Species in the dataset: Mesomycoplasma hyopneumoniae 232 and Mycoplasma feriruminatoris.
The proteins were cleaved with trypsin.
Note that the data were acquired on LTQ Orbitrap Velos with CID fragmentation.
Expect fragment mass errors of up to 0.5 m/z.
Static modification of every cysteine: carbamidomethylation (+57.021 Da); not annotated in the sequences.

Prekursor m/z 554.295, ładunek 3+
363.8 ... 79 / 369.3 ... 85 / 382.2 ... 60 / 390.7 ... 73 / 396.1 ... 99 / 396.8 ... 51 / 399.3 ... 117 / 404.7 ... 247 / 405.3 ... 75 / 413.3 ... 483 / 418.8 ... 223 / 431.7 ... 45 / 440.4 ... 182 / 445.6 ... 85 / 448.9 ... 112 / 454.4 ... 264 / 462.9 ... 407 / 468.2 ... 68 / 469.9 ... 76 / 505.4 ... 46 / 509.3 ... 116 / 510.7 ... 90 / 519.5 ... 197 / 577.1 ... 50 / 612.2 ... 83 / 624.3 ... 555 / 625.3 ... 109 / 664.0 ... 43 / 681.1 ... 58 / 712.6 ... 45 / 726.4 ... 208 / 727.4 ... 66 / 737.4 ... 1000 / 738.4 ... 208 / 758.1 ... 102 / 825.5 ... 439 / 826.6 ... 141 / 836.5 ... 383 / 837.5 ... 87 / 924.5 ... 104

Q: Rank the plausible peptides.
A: IRDNLNVVLDSSGMK
Est. probability: 99%

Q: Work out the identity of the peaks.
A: 509.3: y5, 624.3: y6, 737.4: y7, 369.3: y7^2+, 836.5: y8, 418.8: y8^2+, 468.2: y9^2+, 726.4: b6, 363.8: b6^2+, 825.5: b7, 413.3: b7^2+, 924.5: b8, 462.9: b8^2+, 519.5: b9^2+, 577.1: b10^2+, 664.0: b12^2+, 758.1: b14^2+, 625.3: y6 isotope, 727.4: b6 isotope, 738.4: y7 isotope, 826.6: b7 isotope, 837.5: y8 isotope

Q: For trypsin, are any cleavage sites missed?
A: Count: 1. Location: after R2.

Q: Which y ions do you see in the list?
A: y5, y6, y7, y8 and y9.

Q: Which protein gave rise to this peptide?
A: Membrane protein P80 (mhp363, Q600U1, Mesomycoplasma hyopneumoniae), residues 528 to 542.